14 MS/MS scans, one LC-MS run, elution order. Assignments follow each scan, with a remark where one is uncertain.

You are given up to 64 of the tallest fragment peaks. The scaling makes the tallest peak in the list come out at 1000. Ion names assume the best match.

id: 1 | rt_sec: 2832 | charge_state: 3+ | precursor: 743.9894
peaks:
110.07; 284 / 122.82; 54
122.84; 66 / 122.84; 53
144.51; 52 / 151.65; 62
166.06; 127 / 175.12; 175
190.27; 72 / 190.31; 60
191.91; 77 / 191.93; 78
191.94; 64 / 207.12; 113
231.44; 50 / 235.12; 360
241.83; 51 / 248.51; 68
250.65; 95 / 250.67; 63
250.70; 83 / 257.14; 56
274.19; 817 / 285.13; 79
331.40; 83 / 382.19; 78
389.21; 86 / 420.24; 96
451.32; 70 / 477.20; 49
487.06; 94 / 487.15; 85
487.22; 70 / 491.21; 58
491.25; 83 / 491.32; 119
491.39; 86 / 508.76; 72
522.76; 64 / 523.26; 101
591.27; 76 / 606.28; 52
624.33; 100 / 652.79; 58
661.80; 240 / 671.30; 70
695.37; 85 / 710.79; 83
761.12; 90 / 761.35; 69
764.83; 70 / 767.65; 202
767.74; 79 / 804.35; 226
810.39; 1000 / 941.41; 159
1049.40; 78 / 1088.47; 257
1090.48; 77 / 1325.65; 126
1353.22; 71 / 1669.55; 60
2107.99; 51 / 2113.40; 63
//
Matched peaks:
m/z 810.39: b5
m/z 274.19: y2
m/z 235.12: int(PH)
m/z 110.07: imm H
m/z 1088.47: y10-H3PO4
m/z 661.80: y12-H3PO4(2+)
m/z 804.35: y8-H3PO4
m/z 175.12: y1
m/z 941.41: y9-H3PO4
m/z 207.12: int(PH-CO)
m/z 624.33: b3
m/z 420.24: b1
m/z 389.21: y3
m/z 695.37: b4
m/z 710.79: y12(2+)
m/z 285.13: int(HF)
m/z 382.19: int(PHF)
m/z 591.27: y5
m/z 522.76: b7(2+)
m/z 257.14: int(HF-CO)
Best candidate: [+304.2071]-DGFADPHFHS[+79.9663]GSSDDVR - 0.55; alternatively [+304.2071]-DGFADPHFHSGS[+79.9663]SDDVR - 0.40
The fragments leave the site open.

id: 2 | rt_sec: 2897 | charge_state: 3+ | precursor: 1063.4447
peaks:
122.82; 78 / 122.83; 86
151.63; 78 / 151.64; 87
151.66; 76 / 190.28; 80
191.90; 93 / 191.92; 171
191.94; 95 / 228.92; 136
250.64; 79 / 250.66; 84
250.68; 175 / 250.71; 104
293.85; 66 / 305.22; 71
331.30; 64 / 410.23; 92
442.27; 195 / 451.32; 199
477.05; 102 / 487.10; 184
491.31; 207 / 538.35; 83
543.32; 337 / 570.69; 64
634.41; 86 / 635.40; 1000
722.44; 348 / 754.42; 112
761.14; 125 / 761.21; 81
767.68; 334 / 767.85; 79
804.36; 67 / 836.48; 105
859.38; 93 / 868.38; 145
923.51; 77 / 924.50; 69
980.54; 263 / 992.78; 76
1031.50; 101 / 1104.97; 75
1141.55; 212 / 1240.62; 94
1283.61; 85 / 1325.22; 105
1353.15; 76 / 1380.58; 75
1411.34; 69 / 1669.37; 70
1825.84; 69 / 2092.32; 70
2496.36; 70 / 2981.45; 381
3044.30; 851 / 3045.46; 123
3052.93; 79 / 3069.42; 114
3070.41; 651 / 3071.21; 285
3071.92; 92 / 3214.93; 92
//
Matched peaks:
m/z 635.40: y3
m/z 722.44: y4
m/z 543.32: b2
m/z 980.54: y7
m/z 451.32: y1
m/z 442.27: b1
m/z 754.42: b4
m/z 836.48: y5
m/z 410.23: y5-NH3(2+)
m/z 538.35: y2
m/z 923.51: y6
m/z 1380.58: b9
m/z 305.22: tag ion
Best candidate: [+304.2071]-HTPNTS[+79.9663]DNEGS[+79.9663]DTEVC[+57.0215]GSNSPSK[+304.2071] - 0.55; alternatively [+304.2071]-HTPNTS[+79.9663]DNEGSDT[+79.9663]EVC[+57.0215]GSNSPSK[+304.2071] - 0.20; alternatively [+304.2071]-HTPNT[+79.9663]SDNEGS[+79.9663]DTEVC[+57.0215]GSNSPSK[+304.2071] - 0.15; alternatively [+304.2071]-HTPNT[+79.9663]SDNEGSDT[+79.9663]EVC[+57.0215]GSNSPSK[+304.2071] - 0.05
The fragments leave the site open.

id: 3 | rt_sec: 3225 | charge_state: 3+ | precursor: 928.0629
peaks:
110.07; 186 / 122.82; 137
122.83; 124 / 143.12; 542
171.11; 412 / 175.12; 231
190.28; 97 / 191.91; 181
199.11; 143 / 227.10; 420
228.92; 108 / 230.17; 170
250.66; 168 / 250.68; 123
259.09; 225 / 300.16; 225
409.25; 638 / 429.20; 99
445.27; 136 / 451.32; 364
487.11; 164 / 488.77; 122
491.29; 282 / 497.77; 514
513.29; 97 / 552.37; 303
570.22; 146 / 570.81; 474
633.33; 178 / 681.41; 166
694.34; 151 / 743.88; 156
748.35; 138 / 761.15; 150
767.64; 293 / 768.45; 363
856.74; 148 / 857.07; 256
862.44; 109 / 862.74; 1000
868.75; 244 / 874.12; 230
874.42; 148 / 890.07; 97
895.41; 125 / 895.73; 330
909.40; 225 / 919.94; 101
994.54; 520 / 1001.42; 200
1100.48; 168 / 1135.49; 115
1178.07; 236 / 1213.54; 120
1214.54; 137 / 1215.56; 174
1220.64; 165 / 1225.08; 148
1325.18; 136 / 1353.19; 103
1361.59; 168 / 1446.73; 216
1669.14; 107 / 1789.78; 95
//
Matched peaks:
m/z 409.25: b4(2+)
m/z 570.81: b7(2+)
m/z 175.12: y1
m/z 110.07: imm H
m/z 633.33: y5
m/z 743.88: b10(2+)
m/z 694.34: b9(2+)
m/z 748.35: y6
m/z 895.41: prec-H3PO4(3+)
m/z 513.29: b6(2+)
Best candidate: [+304.2071]-LRQDHADSC[+57.0215]VVS[+79.9663]S[+79.9663]DDEELSR - 0.90
PTMs: a TMTpro tag on the N-terminus, carbamidomethylation on C9, phosphorylation on S12 and phosphorylation on S13
Order not shown by the fragments: L1-D4, H5-A6, S8-C9, V11-D14, E16-S19

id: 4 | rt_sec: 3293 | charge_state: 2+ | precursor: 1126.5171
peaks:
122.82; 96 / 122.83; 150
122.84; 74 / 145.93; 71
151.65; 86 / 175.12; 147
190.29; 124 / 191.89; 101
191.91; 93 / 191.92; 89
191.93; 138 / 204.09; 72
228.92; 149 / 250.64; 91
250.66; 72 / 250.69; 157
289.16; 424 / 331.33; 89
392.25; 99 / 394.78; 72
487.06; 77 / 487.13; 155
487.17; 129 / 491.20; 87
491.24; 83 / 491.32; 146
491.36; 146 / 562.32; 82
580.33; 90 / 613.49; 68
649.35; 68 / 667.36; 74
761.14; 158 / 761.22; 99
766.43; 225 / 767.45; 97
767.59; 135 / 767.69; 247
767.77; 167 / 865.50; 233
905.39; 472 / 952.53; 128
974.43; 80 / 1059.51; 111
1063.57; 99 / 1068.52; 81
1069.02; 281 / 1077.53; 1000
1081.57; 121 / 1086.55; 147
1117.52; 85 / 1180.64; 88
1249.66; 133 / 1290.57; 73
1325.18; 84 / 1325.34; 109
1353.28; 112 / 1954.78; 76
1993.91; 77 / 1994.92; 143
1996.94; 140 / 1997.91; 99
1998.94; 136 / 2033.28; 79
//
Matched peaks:
m/z 1077.53: prec-H3PO4(2+)
m/z 905.39: y8
m/z 289.16: y2
m/z 865.50: b6
m/z 766.43: b5
m/z 175.12: y1
m/z 1249.66: b10-H3PO4
m/z 952.53: b7
m/z 1081.57: b8
m/z 1063.57: b8-H2O
m/z 392.25: b1
m/z 580.33: b3
m/z 1180.64: b9
m/z 1117.52: prec-H2O(2+)
m/z 562.32: b3-H2O
m/z 974.43: y9-H3PO4
m/z 667.36: b4
m/z 649.35: b4-H2O
Best candidate: [+304.2071]-SSTSVVSEVS[+79.9663]PSSETDNR - 0.99
PTMs: a TMTpro tag on the N-terminus and phosphorylation on S10
Order not shown by the fragments: S2-T3, P11-D16

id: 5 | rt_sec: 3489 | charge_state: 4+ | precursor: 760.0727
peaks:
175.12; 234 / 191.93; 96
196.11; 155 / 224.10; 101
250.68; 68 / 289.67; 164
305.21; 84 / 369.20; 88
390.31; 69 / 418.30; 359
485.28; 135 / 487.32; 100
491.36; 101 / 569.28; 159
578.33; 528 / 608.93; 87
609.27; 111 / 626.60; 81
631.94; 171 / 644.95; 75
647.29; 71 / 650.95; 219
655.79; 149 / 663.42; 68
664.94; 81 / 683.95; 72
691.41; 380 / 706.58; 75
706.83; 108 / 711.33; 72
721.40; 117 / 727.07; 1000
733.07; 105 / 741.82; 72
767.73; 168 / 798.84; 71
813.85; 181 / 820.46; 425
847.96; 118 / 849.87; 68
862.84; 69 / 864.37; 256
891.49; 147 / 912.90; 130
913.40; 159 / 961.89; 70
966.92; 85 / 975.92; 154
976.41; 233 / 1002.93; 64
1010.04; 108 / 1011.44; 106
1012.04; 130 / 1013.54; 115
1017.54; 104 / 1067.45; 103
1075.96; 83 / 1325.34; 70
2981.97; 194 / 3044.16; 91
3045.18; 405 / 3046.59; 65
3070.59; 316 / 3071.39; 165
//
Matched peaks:
m/z 578.33: b2
m/z 820.46: b4
m/z 691.41: b3
m/z 418.30: b1
m/z 864.37: y17-H3PO4(2+)
m/z 175.12: y1
m/z 813.85: y16-H3PO4(2+)
m/z 913.40: y18-H3PO4(2+)+i
m/z 569.28: y5
m/z 655.79: y12-H3PO4(2+)
m/z 891.49: b5
m/z 912.90: y18-H3PO4(2+)
m/z 1017.54: b7-H3PO4
m/z 369.20: y3
m/z 305.21: tag ion
m/z 741.82: y14-H3PO4(2+)
m/z 961.89: y18(2+)
m/z 390.31: a1
m/z 862.84: y16(2+)
m/z 663.42: a3
Best candidate: [+304.2071]-IC[+57.0215]LEAGS[+79.9663]PTGSGDQSS[+79.9663]RGEDAEGHR - 0.50; alternatively [+304.2071]-IC[+57.0215]LEAGS[+79.9663]PTGSGDQS[+79.9663]SRGEDAEGHR - 0.50
The fragments leave the site open.

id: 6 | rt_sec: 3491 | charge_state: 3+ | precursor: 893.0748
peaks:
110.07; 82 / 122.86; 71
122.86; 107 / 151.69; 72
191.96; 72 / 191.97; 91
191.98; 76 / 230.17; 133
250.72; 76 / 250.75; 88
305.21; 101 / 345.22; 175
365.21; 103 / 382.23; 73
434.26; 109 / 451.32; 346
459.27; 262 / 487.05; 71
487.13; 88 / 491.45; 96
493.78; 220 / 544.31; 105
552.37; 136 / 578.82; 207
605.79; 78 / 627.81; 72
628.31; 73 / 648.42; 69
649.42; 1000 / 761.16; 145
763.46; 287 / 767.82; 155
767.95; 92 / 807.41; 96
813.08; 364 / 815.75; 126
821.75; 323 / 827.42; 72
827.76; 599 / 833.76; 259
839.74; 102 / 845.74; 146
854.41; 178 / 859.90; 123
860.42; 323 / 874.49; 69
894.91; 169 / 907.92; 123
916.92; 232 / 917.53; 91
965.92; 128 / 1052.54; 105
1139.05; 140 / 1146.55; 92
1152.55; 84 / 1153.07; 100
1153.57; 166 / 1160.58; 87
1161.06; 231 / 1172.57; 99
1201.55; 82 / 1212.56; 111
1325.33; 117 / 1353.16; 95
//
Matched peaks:
m/z 649.42: y3
m/z 451.32: y1
m/z 860.42: prec-H3PO4(3+)
m/z 763.46: y4
m/z 459.27: b5(2+)
m/z 493.78: b6-H3PO4(2+)
m/z 345.22: b3(2+)
m/z 552.37: y2
m/z 965.92: b14-H3PO4(2+)
m/z 434.26: b1
m/z 1052.54: y6
m/z 544.31: b7-H3PO4(2+)
m/z 305.21: tag ion
m/z 917.53: b5
m/z 382.23: y4(2+)
m/z 628.31: b8-H3PO4(2+)+i
m/z 627.81: b8-H3PO4(2+)
m/z 874.49: y5-H2O
Best candidate: [+304.2071]-EVRVES[+79.9663]TS[+79.9663]GSEC[+57.0215]ENPTK[+304.2071] - 0.85; alternatively [+304.2071]-EVRVES[+79.9663]TSGS[+79.9663]EC[+57.0215]ENPTK[+304.2071] - 0.05
The fragments leave the site open.
PTMs: a TMTpro tag on the N-terminus, phosphorylation on S6, phosphorylation on S8, carbamidomethylation on C12 and a TMTpro tag on K17
Order not shown by the fragments: V2-R3, V4-E5, S6-E11, C12-E13

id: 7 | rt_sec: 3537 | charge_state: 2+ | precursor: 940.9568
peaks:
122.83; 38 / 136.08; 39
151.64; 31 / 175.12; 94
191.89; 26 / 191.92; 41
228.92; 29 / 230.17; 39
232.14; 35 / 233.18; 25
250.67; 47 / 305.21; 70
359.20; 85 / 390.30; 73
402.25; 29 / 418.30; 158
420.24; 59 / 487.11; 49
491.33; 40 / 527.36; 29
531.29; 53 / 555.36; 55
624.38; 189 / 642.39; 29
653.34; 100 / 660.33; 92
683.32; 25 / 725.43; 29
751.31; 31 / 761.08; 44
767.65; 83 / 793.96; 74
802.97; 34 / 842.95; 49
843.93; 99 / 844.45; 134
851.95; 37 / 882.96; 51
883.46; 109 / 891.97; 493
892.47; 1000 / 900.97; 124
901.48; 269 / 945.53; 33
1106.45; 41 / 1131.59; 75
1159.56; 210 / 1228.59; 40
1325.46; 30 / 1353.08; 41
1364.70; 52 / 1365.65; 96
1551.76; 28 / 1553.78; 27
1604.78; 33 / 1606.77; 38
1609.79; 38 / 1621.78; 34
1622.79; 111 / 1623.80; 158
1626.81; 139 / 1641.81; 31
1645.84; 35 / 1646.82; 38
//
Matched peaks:
m/z 892.47: prec-H3PO4(2+)+i
m/z 891.97: prec-H3PO4(2+)
m/z 1159.56: y10
m/z 624.38: b3-H3PO4
m/z 418.30: b1
m/z 1365.65: y12-H3PO4
m/z 175.12: y1
m/z 660.33: y5
m/z 390.30: a1
m/z 305.21: tag ion
m/z 555.36: b2
m/z 531.29: y4
m/z 1228.59: y11-H3PO4
m/z 402.25: y3
m/z 527.36: a2
m/z 683.32: y12-H3PO4(2+)
Best candidate: [+304.2071]-LHS[+79.9663]PSLSDEENLR - 0.95
PTMs: a TMTpro tag on the N-terminus and phosphorylation on S3
Order not shown by the fragments: P4-D8, N11-L12

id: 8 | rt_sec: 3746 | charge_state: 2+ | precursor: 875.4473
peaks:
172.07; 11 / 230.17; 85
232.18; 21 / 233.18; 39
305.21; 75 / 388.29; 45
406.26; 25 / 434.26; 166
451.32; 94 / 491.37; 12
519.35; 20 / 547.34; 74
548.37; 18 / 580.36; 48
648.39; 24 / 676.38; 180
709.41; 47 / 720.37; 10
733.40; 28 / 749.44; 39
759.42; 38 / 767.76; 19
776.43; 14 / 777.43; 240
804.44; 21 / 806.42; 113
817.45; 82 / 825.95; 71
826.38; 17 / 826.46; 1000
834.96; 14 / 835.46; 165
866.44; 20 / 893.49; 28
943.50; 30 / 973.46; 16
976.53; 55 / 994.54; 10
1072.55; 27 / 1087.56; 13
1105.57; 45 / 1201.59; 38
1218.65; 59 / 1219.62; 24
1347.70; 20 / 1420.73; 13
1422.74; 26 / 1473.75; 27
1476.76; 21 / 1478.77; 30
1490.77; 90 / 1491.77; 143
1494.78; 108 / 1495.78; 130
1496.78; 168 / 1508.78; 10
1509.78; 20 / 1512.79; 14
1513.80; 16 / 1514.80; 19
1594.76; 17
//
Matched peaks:
m/z 826.46: prec-H3PO4(2+)
m/z 777.43: b4
m/z 676.38: b3
m/z 434.26: b1
m/z 451.32: y1
m/z 305.21: tag ion
m/z 547.34: b2
m/z 1218.65: y8-H3PO4
m/z 976.53: y6-H3PO4
m/z 580.36: y2
m/z 709.41: y3
m/z 1105.57: y7-H3PO4
m/z 749.44: a4
m/z 1201.59: b8-H3PO4
m/z 759.42: b4-H2O
m/z 943.50: b6-H3PO4
m/z 1072.55: b7-H3PO4
m/z 406.26: a1
m/z 648.39: a3
m/z 866.44: prec-H2O(2+)
m/z 519.35: a2
m/z 973.46: y5
Best candidate: [+304.2071]-ELETPS[+79.9663]EEK[+304.2071] - 0.90; alternatively [+304.2071]-ELET[+79.9663]PSEEK[+304.2071] - 0.10
The fragments leave the site open.
PTMs: a TMTpro tag on the N-terminus, phosphorylation on S6 and a TMTpro tag on K9
Order not shown by the fragments: P5-S6

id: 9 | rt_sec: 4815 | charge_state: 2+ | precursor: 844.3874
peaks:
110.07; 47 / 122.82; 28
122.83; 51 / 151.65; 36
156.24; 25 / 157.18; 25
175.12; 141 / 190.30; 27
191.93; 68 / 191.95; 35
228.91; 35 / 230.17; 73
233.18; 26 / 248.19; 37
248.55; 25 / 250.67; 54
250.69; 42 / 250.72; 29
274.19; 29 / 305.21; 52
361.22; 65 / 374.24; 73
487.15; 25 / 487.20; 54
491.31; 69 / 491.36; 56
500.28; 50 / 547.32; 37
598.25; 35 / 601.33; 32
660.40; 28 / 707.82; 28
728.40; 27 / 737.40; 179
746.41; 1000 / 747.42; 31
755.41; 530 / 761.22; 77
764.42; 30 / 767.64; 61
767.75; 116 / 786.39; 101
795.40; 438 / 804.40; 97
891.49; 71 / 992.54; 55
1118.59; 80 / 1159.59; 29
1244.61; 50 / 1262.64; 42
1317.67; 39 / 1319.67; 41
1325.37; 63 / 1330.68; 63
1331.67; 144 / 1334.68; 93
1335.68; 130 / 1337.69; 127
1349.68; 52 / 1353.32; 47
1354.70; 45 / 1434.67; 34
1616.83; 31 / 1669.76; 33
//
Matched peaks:
m/z 795.40: prec-H3PO4(2+)
m/z 175.12: y1
m/z 1118.59: y12-H3PO4
m/z 891.49: y9
m/z 361.22: y3
m/z 992.54: y10
m/z 305.21: tag ion
m/z 547.32: y5
m/z 598.25: b3-H3PO4
m/z 747.42: y7
m/z 274.19: y2
m/z 660.40: y6
Best candidate: [+304.2071]-S[+79.9663]GS[+79.9663]TGSSLSVSVR - 0.98
PTMs: a TMTpro tag on the N-terminus, phosphorylation on S1 and phosphorylation on S3
Order not shown by the fragments: S1-S3, G5-S6, S9-V10

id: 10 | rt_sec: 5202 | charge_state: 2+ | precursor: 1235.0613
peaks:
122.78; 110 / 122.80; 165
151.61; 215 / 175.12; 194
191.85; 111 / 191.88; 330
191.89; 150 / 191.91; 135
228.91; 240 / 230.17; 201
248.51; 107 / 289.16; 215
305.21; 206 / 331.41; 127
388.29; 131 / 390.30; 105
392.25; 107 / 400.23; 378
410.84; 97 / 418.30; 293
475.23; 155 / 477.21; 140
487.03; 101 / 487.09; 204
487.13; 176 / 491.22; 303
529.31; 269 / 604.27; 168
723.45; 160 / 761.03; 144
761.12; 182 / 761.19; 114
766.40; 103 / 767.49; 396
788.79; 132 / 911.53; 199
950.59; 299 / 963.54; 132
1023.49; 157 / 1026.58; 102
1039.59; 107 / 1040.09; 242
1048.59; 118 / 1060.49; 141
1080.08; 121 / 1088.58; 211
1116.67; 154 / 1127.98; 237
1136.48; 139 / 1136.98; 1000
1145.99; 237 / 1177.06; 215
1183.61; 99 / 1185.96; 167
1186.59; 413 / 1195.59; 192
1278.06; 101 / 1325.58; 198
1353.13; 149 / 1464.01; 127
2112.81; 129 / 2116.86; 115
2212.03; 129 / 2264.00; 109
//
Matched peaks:
m/z 400.23: y4
m/z 305.21: tag ion
m/z 911.53: y9
m/z 175.12: y1
m/z 723.45: y7
m/z 1060.49: b8
Best candidate: [+304.2071]-GPAGNDDEES[+79.9663]SDSTPLLPGAR - 0.45; alternatively [+304.2071]-GPAGNDDEESS[+79.9663]DSTPLLPGAR - 0.40
The fragments leave the site open.

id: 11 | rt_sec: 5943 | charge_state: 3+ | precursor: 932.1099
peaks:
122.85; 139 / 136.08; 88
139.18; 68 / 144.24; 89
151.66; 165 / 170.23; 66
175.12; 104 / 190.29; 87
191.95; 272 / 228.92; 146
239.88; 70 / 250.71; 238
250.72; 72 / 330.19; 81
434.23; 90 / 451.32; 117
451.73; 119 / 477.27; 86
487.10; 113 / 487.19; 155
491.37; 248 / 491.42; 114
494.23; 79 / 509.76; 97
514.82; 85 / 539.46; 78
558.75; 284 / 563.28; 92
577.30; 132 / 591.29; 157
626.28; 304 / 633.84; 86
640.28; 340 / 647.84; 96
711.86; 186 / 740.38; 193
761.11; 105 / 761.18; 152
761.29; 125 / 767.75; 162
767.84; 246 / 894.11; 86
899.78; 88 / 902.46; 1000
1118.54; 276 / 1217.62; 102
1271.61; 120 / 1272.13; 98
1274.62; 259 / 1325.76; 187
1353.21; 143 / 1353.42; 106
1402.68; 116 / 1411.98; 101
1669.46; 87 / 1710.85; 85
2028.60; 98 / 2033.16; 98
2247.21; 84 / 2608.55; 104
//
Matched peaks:
m/z 902.46: y8
m/z 640.28: b7(2+)
m/z 558.75: b6(2+)
m/z 1118.54: y10
m/z 1274.62: y12
m/z 740.38: b10-H3PO4(2+)
m/z 711.86: b9-H3PO4(2+)
m/z 591.29: b7-H3PO4(2+)
m/z 451.73: y8(2+)
m/z 1402.68: y13
m/z 175.12: y1
m/z 1217.62: y11
m/z 509.76: b6-H3PO4(2+)
m/z 647.84: b8-H3PO4(2+)
m/z 563.28: y5
m/z 434.23: y4
m/z 136.08: imm Y
m/z 330.19: b3-H3PO4(2+)
m/z 494.23: b5(2+)
Best candidate: [+304.2071]-RES[+79.9663]TEEYLQGVTDPLEETSAR - 0.95
PTMs: a TMTpro tag on the N-terminus and phosphorylation on S3
Order not shown by the fragments: R1-E5, T12-D13, P14-E16, T18-A20

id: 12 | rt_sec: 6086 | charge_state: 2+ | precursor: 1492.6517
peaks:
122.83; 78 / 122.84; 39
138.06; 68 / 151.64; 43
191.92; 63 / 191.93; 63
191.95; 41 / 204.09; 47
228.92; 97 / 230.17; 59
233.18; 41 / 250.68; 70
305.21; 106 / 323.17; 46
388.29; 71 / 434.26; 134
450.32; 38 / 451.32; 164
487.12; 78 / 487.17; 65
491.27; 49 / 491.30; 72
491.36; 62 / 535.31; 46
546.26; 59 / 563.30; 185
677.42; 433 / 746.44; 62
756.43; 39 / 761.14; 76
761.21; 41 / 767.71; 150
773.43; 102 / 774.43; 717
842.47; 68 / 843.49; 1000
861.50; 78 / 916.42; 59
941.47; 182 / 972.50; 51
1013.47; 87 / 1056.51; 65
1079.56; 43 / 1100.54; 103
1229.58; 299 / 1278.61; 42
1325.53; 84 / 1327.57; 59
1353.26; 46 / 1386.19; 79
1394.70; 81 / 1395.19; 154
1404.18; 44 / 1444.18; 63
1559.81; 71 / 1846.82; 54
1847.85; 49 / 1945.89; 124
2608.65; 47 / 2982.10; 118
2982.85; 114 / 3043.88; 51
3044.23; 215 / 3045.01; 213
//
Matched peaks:
m/z 843.49: y5-H3PO4
m/z 677.42: y3
m/z 1229.58: b8-H3PO4
m/z 563.30: b2
m/z 941.47: y5
m/z 451.32: y1
m/z 434.26: b1
m/z 1945.89: b15-H3PO4
m/z 305.21: tag ion
m/z 1100.54: b7-H3PO4
m/z 773.43: b4
m/z 1559.81: y12-H3PO4
m/z 746.44: y4-H3PO4
m/z 1327.57: b8
m/z 1846.82: b14-H3PO4
m/z 535.31: a2
Best candidate: [+304.2071]-EEPLS[+79.9663]EEEPC[+57.0215]TSTAVPS[+79.9663]PEK[+304.2071] - 0.90
PTMs: a TMTpro tag on the N-terminus, phosphorylation on S5, carbamidomethylation on C10, phosphorylation on S17 and a TMTpro tag on K20
Order not shown by the fragments: P3-L4, S5-E8, P9-V15, P16-S17, P18-E19

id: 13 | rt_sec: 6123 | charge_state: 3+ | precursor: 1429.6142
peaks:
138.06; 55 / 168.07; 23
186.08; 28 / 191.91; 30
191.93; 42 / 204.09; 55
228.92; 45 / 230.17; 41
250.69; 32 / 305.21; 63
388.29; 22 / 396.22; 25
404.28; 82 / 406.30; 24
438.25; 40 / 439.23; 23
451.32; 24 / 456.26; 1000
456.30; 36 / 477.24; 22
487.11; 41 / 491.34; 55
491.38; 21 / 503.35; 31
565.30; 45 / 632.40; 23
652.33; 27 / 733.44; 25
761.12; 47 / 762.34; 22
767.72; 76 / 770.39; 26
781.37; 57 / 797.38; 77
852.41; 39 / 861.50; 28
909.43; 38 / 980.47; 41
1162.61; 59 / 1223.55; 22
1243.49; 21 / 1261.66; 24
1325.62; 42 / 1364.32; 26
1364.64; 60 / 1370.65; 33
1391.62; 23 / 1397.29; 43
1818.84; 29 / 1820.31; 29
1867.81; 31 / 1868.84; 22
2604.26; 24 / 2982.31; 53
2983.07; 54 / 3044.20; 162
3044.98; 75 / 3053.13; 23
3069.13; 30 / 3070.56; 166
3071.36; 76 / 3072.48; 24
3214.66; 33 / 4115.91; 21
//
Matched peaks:
m/z 456.26: y4
m/z 404.28: b1
m/z 797.38: y7
m/z 305.21: tag ion
m/z 1162.61: b7
m/z 438.25: y4-H2O
m/z 503.35: b2
m/z 861.50: b5
m/z 733.44: b4
m/z 632.40: b3
m/z 1391.62: b22-H2O(2+)
m/z 439.23: y4-NH3
m/z 1243.49: y11-H2O
Best candidate: [+304.2071]-VVETQWDVSSAAS[+79.9663]PESPEEC[+57.0215]ARPEEPAS[+79.9663]PEDPPSR - 0.20; alternatively [+304.2071]-VVETQWDVSSAASPES[+79.9663]PEEC[+57.0215]ARPEEPAS[+79.9663]PEDPPSR - 0.20; alternatively [+304.2071]-VVETQWDVSSAAS[+79.9663]PES[+79.9663]PEEC[+57.0215]ARPEEPASPEDPPSR - 0.10; alternatively [+304.2071]-VVETQWDVS[+79.9663]SAASPESPEEC[+57.0215]ARPEEPAS[+79.9663]PEDPPSR - 0.10
The fragments leave the site open.

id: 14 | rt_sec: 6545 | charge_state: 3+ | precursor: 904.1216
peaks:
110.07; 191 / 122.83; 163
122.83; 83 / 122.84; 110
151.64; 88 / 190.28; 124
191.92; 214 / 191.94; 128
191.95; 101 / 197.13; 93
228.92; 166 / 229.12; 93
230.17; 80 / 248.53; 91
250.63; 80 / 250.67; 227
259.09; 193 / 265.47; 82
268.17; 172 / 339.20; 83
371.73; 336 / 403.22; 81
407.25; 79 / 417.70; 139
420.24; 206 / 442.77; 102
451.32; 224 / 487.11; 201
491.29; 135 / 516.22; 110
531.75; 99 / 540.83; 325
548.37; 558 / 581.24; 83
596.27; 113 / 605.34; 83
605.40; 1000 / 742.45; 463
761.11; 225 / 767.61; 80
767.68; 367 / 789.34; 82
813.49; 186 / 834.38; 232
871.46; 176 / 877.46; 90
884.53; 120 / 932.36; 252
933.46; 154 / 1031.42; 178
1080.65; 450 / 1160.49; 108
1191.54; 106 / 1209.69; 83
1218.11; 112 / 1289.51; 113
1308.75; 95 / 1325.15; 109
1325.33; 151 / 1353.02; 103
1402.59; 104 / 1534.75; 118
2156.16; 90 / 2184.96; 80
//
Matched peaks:
m/z 605.40: y3
m/z 548.37: y2
m/z 742.45: y4
m/z 1080.65: y8
m/z 371.73: y4(2+)
m/z 540.83: y8(2+)
m/z 932.36: b5
m/z 834.38: b5-H3PO4
m/z 451.32: y1
m/z 420.24: b1
m/z 259.09: int(EE)
m/z 110.07: imm H
m/z 813.49: y5
m/z 1031.42: b6
m/z 871.46: prec-H3PO4(3+)
m/z 268.17: int(PVA)
m/z 933.46: b6-H3PO4
m/z 884.53: y6
m/z 1289.51: b8
m/z 1191.54: b8-H3PO4
m/z 1402.59: b9
m/z 442.77: y6(2+)
m/z 1308.75: y10
m/z 229.12: int(VE)
m/z 197.13: int(PV)
m/z 1209.69: y9
m/z 339.20: int(PVAA)
m/z 407.25: y5(2+)
Best candidate: [+304.2071]-DTS[+79.9663]EDVEELVEPVAAHGPK[+304.2071] - 0.70; alternatively [+304.2071]-DT[+79.9663]SEDVEELVEPVAAHGPK[+304.2071] - 0.30
The fragments leave the site open.

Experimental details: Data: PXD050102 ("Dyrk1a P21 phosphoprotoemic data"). The analysed material came from Mus musculus. Sample conditions: material: whole brain; time: postnatal day 21; extract: phosphopeptide immunoaffinity enrichment. Digestion of the proteins employed trypsin. How were the spectra acquired? On Orbitrap Fusion, using HCD.